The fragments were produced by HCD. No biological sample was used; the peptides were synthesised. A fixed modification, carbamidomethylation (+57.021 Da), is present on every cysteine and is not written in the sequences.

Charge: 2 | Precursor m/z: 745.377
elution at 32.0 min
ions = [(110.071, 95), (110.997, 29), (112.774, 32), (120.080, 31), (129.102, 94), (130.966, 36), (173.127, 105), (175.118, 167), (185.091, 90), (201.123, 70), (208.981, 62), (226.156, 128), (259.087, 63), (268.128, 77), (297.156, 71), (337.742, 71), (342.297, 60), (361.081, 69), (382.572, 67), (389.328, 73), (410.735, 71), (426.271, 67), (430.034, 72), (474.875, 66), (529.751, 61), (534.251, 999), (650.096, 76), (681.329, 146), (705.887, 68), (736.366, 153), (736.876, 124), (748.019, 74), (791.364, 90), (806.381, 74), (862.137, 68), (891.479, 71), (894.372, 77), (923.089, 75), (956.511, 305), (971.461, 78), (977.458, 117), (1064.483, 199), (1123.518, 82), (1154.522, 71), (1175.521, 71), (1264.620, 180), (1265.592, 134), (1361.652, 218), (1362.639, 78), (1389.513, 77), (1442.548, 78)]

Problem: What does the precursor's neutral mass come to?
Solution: 1488.739 Da, i.e. (m/z − 1.00728) × 2.

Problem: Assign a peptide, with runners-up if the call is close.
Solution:
1. KPSLSTQVDPMMR (almost certain)

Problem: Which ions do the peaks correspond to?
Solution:
173.127 → internal SL-28
175.118 → y(1)
185.091 → internal PS
201.123 → internal SL
226.156 → b(2)
426.271 → b(4)
534.251 → y(4)
681.329 → y(12)^2
736.366 → precursor-18^2
736.876 → precursor-17^2
956.511 → b(9)
977.458 → y(8)
1064.483 → y(9)
1264.620 → y(11)
1361.652 → y(12)

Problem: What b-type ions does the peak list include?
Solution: b2, b4 and b9.

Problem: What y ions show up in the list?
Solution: y1, y4, y8, y9, y11 and y12.